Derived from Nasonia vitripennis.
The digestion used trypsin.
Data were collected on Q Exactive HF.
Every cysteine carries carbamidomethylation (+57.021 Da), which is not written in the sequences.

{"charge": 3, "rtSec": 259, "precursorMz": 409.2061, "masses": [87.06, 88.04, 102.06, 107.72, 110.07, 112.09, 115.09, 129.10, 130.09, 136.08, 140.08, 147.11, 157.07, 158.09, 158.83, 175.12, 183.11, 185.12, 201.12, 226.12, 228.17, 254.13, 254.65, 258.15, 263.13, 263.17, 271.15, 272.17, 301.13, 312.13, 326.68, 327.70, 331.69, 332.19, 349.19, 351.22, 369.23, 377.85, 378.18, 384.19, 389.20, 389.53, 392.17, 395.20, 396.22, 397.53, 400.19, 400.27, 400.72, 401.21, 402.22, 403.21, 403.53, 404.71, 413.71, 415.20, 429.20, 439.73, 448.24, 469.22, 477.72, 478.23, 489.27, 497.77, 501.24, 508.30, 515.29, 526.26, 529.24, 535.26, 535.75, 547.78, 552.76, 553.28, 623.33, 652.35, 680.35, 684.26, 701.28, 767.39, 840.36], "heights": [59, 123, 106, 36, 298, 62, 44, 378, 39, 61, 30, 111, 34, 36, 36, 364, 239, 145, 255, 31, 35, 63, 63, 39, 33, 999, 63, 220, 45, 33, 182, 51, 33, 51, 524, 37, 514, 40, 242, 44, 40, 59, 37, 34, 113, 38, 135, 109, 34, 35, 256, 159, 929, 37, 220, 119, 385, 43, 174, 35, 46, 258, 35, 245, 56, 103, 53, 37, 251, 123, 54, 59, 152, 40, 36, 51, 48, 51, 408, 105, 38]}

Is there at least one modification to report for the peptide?
None to report.

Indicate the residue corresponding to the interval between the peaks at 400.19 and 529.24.
The residue matching the gap of 129.05 is glutamate (E), residue mass 129.04.

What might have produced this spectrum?
NREEGDRPPR, 99%

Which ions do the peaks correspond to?
175.12 (y1), 272.17 (y2), 369.23 (y3), 185.12 (y3++), 263.17 (y4++), 349.19 (y6++), 413.71 (y7++), 478.23 (y8++), 271.15 (b2), 400.19 (b3), 529.24 (b4), 701.28 (b6), 429.20 (b7++), 477.72 (b8++), 158.09 (y1-NH3), 351.22 (y3-H2O), 508.30 (y4-NH3), 254.65 (y4-NH3++), 623.33 (y5-NH3), 680.35 (y6-NH3), 404.71 (y7-H2O++), 547.78 (y9-NH3++), 254.13 (b2-NH3), 684.26 (b6-NH3), 840.36 (b7-NH3), 87.06 (a1), 501.24 (a4), 403.21 (prec-H2O+++), 403.53 (prec-NH3+++), 88.04 (imm D), 102.06 (imm E), 112.09 (imm R-NH3)

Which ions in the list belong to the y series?
y1, y2, y3, y4, y6, y7 and y8.